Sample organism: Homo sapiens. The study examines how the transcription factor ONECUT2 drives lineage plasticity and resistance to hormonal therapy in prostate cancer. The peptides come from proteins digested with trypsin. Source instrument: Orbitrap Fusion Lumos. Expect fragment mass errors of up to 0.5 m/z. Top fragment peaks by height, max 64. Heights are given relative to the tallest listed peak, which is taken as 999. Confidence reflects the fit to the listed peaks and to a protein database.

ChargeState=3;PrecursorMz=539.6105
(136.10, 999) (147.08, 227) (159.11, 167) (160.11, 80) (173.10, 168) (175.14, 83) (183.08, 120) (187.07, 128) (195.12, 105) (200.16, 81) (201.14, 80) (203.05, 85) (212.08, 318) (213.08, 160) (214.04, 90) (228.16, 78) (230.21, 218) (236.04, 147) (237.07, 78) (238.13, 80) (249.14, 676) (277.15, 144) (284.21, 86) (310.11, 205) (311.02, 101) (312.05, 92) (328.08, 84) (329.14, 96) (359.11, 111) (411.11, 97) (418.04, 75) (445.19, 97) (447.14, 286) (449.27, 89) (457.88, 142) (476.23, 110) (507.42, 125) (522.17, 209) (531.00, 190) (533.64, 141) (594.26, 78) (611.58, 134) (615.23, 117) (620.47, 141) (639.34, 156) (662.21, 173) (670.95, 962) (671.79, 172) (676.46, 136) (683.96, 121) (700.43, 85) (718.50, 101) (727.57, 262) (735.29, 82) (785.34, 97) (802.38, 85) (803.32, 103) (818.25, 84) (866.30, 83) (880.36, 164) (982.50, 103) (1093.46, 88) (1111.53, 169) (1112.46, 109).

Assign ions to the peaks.
147.08 = y1 +K; 310.11 = y2 +Y; 411.11 = y3 +T; 639.34 = y5 +VE; 982.50 = y8 +TNK; 1111.53 = y9 +E; 620.47 = y10 2+ +Q; 670.95 = y11 2+ +T; 727.57 = y12 2+ +L; 277.15 = b2 +YL; 249.14 = a2; 533.64 = p-H2O 3+; 136.10 = immonium Y; 1112.46 = y9 13C

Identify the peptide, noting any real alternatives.
1. YLTQETNKVETYK (very strong, 99%)

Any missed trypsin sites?
It contains 1, located after K8.

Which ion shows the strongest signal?
Identity of m/z 136.10: immonium Y - the immonium ion of tyrosine.